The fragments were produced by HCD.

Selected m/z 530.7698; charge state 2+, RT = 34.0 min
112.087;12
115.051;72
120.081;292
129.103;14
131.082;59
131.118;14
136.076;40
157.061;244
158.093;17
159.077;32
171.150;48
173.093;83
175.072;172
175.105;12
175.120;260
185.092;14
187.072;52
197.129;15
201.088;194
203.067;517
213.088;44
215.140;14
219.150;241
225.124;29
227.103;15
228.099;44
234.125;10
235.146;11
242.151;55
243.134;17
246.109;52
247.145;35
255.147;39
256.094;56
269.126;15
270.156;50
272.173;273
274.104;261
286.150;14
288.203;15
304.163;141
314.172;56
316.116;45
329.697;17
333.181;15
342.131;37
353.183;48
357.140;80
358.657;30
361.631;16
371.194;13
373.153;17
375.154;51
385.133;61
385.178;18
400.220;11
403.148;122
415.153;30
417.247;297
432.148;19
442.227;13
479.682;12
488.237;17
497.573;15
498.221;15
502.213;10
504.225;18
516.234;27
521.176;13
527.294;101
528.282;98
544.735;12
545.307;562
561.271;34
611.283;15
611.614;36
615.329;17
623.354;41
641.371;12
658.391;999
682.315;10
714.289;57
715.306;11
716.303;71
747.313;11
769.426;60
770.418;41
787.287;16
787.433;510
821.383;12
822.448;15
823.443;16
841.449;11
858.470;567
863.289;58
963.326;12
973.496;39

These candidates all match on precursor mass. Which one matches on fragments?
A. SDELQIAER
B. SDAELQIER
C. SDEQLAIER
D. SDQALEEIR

(B)
b and y ion matches: 5 for A, 13 for B, 6 for C and 6 for D.

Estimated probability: 99%
Assigned peaks:
y1	175.120
y2	304.163
y3	417.247
y4	545.307
y5	658.391
y5^2	329.697
y6	787.433
y7	858.470
y8	973.496
b2	203.067
b3	274.104
b4	403.148
b5	516.234
y1-NH3	158.093
y2-H2O	286.150
y3-NH3	400.220
y4-H2O	527.294
y4-NH3	528.282
y6-H2O	769.426
y7-NH3	841.449
b3-H2O	256.094
b4-H2O	385.133
b5-H2O	498.221
a2	175.072
a3	246.109
a4	375.154
a5	488.237
internal DA-CO	159.077
internal AE-CO	173.093
internal DA	187.072
internal AE	201.088
internal EL-CO	215.140
internal EL-H2O	225.124
internal LQ	242.151
internal EL	243.134
internal AEL	314.172
internal DAE	316.116
internal ELQ-H2O	353.183
internal ELQ	371.194
immonium R-NH3	112.087